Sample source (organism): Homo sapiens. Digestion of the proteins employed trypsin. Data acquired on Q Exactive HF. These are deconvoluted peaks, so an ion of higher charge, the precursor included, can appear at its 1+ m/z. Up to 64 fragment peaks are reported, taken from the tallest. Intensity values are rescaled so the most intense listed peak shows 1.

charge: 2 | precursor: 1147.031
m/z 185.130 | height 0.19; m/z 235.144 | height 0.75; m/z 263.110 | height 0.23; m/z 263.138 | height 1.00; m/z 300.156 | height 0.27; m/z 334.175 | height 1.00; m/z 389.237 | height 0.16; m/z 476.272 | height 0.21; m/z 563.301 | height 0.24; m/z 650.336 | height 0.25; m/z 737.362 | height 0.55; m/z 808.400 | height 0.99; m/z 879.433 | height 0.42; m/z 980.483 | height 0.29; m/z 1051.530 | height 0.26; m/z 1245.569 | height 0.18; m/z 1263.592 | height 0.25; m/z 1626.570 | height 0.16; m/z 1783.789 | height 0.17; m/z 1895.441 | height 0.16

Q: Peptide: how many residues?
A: Peptide length = 21 residues.

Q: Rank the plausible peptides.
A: YVALDFEQEM[+15.9949]ATAASSSSLEK
Estimated confidence: 99%

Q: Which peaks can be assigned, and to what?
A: a2 (235.144), b2 (263.138), int. ALD (300.156), b3 (334.175), y3 (389.237), y4 (476.272), y5 (563.301), y6 (650.336), y7 (737.362), y8 (808.400), y9 (879.433), y10 (980.483), y11 (1051.530), y13-CH4SO (1263.592)

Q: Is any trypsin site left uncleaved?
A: The peptide contains none.

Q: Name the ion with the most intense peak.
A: The peak at m/z 334.175 is b3: the first 3 residues (YVA), charge 1+.

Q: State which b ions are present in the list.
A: b2 and b3.

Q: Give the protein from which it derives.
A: Actin, cytoplasmic 2 (ACTG1, P63261), residues 218 to 238 (other genes whose proteins hold it: 2).